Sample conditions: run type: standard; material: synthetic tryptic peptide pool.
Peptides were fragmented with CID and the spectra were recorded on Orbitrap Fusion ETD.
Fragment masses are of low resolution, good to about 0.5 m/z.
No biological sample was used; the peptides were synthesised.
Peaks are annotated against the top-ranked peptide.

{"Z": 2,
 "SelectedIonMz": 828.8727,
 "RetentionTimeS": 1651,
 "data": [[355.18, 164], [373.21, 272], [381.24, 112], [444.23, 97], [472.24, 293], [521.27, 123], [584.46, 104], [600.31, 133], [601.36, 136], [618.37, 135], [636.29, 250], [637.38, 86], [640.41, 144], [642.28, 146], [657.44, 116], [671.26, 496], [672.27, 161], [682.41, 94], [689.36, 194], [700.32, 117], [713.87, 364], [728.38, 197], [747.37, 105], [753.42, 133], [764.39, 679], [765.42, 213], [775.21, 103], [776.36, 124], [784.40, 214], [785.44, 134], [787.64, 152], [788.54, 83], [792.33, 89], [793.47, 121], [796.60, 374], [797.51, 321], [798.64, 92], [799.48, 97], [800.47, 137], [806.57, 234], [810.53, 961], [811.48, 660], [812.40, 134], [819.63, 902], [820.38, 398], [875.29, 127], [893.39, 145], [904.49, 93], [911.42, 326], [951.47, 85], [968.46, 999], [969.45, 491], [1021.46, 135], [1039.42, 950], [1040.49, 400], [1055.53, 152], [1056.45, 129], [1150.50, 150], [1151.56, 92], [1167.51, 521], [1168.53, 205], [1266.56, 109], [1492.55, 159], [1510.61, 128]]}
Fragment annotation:
373.21: b3-H2O
472.24: b4-H2O
521.27: y4
584.46: y10^2+
600.31: b5-H2O
618.37: b5 or y5-H2O
636.29: y5
637.38: y5 isotope
671.26: b6-H2O
689.36: b6
713.87: y12^2+
728.38: b7-H2O
747.37: y6-NH3
764.39: y6
765.42: y6 isotope
819.63: precursor-H2O^2+
875.29: b8-H2O
893.39: b8
911.42: y7
951.47: y8-NH3
968.46: y8
969.45: y8 isotope
1021.46: b9
1039.42: y9
1040.49: y9 isotope
1150.50: y10-NH3
1151.56: y10-NH3 isotope
1167.51: y10
1168.53: y10 isotope
1266.56: y11
1492.55: b13-H2O
1510.61: b13
Matches: {"ETC(cam)VQAGFQDM(ox)NIK": 0.99}
Modifications: carbamidomethylation on C3 and oxidation on M11
Calculated monoisotopic mass: 1655.7283 Da
Bonds covered: 10 of 13
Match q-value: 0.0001
Observed mass: 1655.731 Da
Residues whose order the peaks leave open: E1-T2, M11-I13